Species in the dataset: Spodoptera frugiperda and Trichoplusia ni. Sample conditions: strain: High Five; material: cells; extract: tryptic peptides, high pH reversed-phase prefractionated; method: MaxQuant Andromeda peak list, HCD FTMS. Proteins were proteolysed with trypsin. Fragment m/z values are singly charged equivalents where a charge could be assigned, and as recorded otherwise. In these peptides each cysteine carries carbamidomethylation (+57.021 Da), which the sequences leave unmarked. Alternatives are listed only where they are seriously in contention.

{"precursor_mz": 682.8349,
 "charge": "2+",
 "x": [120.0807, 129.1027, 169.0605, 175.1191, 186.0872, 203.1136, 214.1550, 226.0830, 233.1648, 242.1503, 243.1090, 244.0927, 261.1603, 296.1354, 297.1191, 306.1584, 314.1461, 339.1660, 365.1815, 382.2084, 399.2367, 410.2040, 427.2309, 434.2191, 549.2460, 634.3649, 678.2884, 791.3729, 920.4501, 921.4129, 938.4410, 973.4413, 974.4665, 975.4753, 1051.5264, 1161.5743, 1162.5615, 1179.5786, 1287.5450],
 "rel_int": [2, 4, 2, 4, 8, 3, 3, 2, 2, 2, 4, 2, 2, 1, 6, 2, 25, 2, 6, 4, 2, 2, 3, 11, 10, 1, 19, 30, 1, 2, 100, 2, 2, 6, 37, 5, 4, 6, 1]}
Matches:
1) ANQIFLEDQMR, 0.99
Chemical formula: C58H93N17O19S
Calculated monoisotopic mass: 1363.6554 Da
Mass error: -0.1 ppm
Share of listed intensity explained: 90%
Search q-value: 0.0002
Source protein: Phosphorylase b kinase regulatory subunit (LOC113507984, A0A7E5X2P8)
Protein positions: 1157-1167
Observed mass: 1363.655 Da
Stretches of unproven order: A1-N2
Interpreted peaks:
175.1191 y1
306.1584 y2
434.2191 y3
549.2460 y4
678.2884 y5
791.3729 y6
938.4410 y7
1051.5264 y8
1179.5786 y9
186.0872 b2
314.1461 b3
427.2309 b4
921.4129 y7-17
1161.5743 y9-18
1162.5615 y9-17
169.0605 b2-17
296.1354 b3-18
297.1191 b3-17
410.2040 b4-17
399.2367 a4
214.1550 int. QI-28
233.1648 int. IF-28
242.1503 int. QI
243.1090 int. NQ
244.0927 int. DQ
261.1603 int. IF
120.0807 immonium F